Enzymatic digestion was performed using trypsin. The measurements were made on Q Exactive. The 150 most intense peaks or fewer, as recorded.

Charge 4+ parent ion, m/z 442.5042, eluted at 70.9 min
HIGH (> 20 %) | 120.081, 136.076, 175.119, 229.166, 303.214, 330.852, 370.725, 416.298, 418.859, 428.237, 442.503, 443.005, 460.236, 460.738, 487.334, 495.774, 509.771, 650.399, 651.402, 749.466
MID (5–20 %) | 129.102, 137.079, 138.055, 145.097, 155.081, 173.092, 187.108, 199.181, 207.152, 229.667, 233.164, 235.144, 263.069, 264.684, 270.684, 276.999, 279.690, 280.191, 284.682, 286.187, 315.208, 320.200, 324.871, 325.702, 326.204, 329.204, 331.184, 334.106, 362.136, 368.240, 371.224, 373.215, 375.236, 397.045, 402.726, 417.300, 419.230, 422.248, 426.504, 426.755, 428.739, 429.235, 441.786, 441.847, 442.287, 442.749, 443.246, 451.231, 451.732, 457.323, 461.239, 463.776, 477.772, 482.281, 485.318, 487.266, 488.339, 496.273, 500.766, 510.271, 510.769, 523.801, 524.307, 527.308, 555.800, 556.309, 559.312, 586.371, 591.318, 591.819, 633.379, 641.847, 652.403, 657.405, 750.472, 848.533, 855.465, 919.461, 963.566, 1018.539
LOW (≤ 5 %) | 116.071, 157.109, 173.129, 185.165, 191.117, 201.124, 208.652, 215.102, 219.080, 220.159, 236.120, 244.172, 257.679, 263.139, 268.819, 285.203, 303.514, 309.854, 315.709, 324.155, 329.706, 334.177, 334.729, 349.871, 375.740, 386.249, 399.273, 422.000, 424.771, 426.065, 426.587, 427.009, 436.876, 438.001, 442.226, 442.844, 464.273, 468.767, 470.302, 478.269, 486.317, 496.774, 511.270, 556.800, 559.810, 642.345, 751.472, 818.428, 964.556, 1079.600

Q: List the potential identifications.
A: RKTVTAM[Oxidation]DVVYALKR
Match probability: 99%

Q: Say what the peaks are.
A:
| m/z | ion |
|---|---|
| 136.076 | imm Y |
| 137.079 | imm Y isotope |
| 145.097 | internal TA-CO |
| 155.081 | internal TA-H2O |
| 157.109 | y1-H2O |
| 173.092 | internal TA |
| 173.129 | internal TV-CO |
| 175.119 | y1 |
| 187.108 | internal DV-CO |
| 201.124 | internal TV |
| 208.652 | y3++ |
| 215.102 | internal DV |
| 219.080 | internal AM[Oxidation] |
| 235.144 | internal VY-CO |
| 244.172 | y4++ |
| 263.069 | internal M[Oxidation]D |
| 263.139 | internal VY |
| 268.819 | b7+++ |
| 284.682 | b5-H2O++ |
| 285.203 | b2 |
| 286.187 | y2-NH3 |
| 303.214 | y2 |
| 320.200 | b6-H2O++ |
| 325.702 | y5++ |
| 326.204 | y5++ isotope |
| 329.204 | b6++ |
| 329.706 | b6++ isotope |
| 334.106 | internal AM[Oxidation]D |
| 334.177 | internal VYA |
| 362.136 | internal M[Oxidation]DV |
| 368.240 | b3-H2O |
| 375.236 | y6++ |
| 375.740 | y6++ isotope |
| 386.249 | b3 |
| 399.273 | y3-NH3 |
| 402.726 | b7++ |
| 416.298 | y3 |
| 417.300 | y3 isotope |
| 424.771 | y7++ |
| 426.504 | parent-CH4SO++++ |
| 426.755 | parent-CH4SO++++ isotope |
| 427.009 | parent-CH4SO++++ 2nd isotope |
| 428.237 | y11+++ |
| 438.001 | parent-H2O++++ |
| 442.503 | parent++++ |
| 451.231 | b12+++ |
| 457.323 | a4 |
| 460.236 | b8++ |
| 460.738 | b8++ isotope |
| 461.239 | b8++ 2nd isotope |
| 470.302 | y4-NH3 |
| 482.281 | y8++ |
| 485.318 | b4 |
| 486.317 | b4 isotope |
| 487.334 | y4 |
| 488.339 | y4 isotope |
| 500.766 | b9-H2O++ |
| 509.771 | b9++ |
| 510.271 | b9++ isotope |
| 510.769 | b9++ 2nd isotope |
| 511.270 | b9++ 3rd isotope |
| 523.801 | y9-CH4SO++ |
| 524.307 | y9-CH4SO++ isotope |
| 555.800 | y9++ |
| 559.312 | b10++ |
| 559.810 | b10++ isotope |
| 586.371 | b5 |
| 591.318 | y10++ |
| 591.819 | y10++ isotope |
| 633.379 | y5-NH3 |
| 641.847 | y11++ |
| 642.345 | y11++ isotope |
| 650.399 | y5 |
| 651.402 | y5 isotope |
| 652.403 | y5 2nd isotope |
| 657.405 | b6 |
| 749.466 | y6 |
| 750.472 | y6 isotope |
| 751.472 | y6 2nd isotope |
| 848.533 | y7 |
| 855.465 | b8-CH4SO |
| 919.461 | b8 |
| 963.566 | y8 |
| 1018.539 | b9 |

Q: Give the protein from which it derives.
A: Histone H4 (H4C1, P62805), residues 79 to 93.

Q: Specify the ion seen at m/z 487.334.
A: mz=487.334; ion=y4; description=the last 4 residues (ALKR), charge 1+